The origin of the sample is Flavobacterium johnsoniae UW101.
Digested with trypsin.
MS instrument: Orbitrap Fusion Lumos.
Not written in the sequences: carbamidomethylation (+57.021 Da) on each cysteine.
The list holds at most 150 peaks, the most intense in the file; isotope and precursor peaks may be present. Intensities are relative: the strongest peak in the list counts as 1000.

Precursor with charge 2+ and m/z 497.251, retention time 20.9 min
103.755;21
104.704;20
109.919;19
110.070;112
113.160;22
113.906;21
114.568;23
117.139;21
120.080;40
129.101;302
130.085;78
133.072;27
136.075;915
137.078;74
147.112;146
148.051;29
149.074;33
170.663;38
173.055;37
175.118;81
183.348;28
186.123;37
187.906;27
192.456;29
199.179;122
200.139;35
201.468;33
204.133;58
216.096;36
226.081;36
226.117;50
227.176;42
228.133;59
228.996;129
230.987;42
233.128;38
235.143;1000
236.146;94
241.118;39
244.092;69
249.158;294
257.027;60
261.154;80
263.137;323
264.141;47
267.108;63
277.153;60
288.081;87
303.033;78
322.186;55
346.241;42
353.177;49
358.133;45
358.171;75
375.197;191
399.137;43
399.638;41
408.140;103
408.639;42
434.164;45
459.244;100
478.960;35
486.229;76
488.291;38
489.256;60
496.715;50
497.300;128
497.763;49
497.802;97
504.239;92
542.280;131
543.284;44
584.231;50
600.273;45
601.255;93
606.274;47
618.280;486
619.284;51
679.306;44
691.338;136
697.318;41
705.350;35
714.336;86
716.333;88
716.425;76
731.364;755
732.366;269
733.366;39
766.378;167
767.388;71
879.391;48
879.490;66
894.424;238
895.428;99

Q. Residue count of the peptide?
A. 8 residues.

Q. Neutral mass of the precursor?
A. Using (m/z − 1.00728) × 2, the mass is 992.487 Da.

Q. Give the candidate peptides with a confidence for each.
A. VYINENNK 99%

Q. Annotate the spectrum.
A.
- 129.101: y1-H2O
- 130.085: y1-NH3
- 136.075: imm. Y
- 137.078: imm. Y 13C
- 147.112: y1
- 200.139: internal IN-CO
- 216.096: internal NE-CO
- 226.081: internal NE-H2O
- 228.133: internal IN
- 235.143: a2
- 236.146: a2 13C
- 244.092: internal NE
- 249.158: internal YI-CO
- 261.154: y2
- 263.137: b2
- 264.141: b2 13C
- 277.153: internal YI
- 358.133: internal NEN
- 358.171: y3-NH3
- 375.197: y3
- 486.229: y4-H2O
- 504.239: y4
- 600.273: y5-H2O
- 601.255: y5-NH3
- 618.280: y5
- 619.284: y5 13C
- 714.336: y6-NH3
- 731.364: y6
- 732.366: y6 13C
- 733.366: y6 13C2
- 894.424: y7
- 895.428: y7 13C
Apparently also in the isolation window: DGDVM(+15.99)HFR, charge 2, m/z 496.71; its peaks: b2 173.055, y1 175.118, b3 288.081, y2 322.186, y3 459.244, y4 606.274, y5 705.350